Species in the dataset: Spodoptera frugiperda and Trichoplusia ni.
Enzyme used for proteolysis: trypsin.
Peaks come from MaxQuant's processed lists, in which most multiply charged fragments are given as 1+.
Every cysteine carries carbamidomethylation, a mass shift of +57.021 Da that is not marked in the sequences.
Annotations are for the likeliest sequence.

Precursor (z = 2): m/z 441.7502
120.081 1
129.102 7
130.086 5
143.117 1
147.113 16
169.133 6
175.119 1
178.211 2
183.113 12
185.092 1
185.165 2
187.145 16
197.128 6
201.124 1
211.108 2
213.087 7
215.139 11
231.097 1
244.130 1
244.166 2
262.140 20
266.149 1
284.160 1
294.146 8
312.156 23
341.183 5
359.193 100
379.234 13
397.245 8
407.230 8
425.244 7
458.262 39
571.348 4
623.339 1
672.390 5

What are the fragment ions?
147.113 y1, 262.140 y2, 359.193 y3, 458.262 y4, 571.348 y5, 672.390 y6, 211.108 b2, 312.156 b3, 425.244 b4, 129.102 y1-18, 130.086 y1-17, 244.130 y2-18, 341.183 y3-18, 294.146 b3-18, 407.230 b4-18, 183.113 a2, 284.160 a3, 397.245 a4, 169.133 internal VP-28, 185.092 internal PD-28, 187.145 internal TL-28, 197.128 internal VP, 201.124 internal VT, 213.087 internal PD, 215.139 internal TL

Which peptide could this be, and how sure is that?
[-17.0265]-QVTLVPDK, probability 99%

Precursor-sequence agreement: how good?
Since the calculated m/z is 441.7502, the error works out to 0.0 ppm.

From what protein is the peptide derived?
Protein dj-1beta-like (LOC113499066, A0A7E5W4N4, Trichoplusia ni), residues 100 to 107.